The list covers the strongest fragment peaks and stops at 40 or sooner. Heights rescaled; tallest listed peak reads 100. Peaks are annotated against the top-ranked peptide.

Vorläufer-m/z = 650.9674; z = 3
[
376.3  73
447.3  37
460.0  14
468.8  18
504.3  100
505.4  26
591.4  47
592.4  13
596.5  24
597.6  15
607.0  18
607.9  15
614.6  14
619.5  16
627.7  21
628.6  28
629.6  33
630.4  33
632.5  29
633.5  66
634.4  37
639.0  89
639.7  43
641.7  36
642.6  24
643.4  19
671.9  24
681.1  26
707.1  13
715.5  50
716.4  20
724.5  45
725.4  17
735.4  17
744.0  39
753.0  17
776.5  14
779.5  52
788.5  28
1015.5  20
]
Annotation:
m/z 376.3: y1 +K[TMT6plex]
m/z 447.3: y2 +A
m/z 504.3: y3 +G
m/z 591.4: y4 +S
m/z 776.5: y6 +QG
m/z 468.8: y7 2+ +C[Carbamidomethyl]
m/z 627.7: y10 2+ +C[Carbamidomethyl]GT
m/z 1015.5: b9
m/z 681.1: b12 2+ +C[Carbamidomethyl]QG
m/z 724.5: b13 2+ +S
m/z 753.0: b14 2+ +G
m/z 788.5: b15 2+ +A
m/z 671.9: b12-H2O 2+
m/z 744.0: b14-H2O 2+
m/z 779.5: b15-H2O 2+
m/z 505.4: y3 13C
m/z 592.4: y4 13C
Interpretation: VTHEETC[Carbamidomethyl]GTC[Carbamidomethyl]QGSGAK[TMT6plex]
Estimated confidence: very high
Chemical formula: C74[13C]4H128N23[15N]O30S2
Theoretical neutral mass: 1949.8774 Da
Bonds covered: 7 of 15
Precursor neutral mass: 1949.880 Da
Residues whose order the peaks leave open: V1-T6, C7-T9, Q11-G12

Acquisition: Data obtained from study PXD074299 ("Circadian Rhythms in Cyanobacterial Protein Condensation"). The material is from Synechococcus elongatus PCC 7942 = FACHB-805. Sample details: strain: PCC 7942; time: dawn; extract: insoluble pellet fraction. The proteins were cleaved with trypsin. Precursors were fragmented using CID; instrument: Orbitrap Fusion Lumos. Fragment tolerance: 0.5 m/z.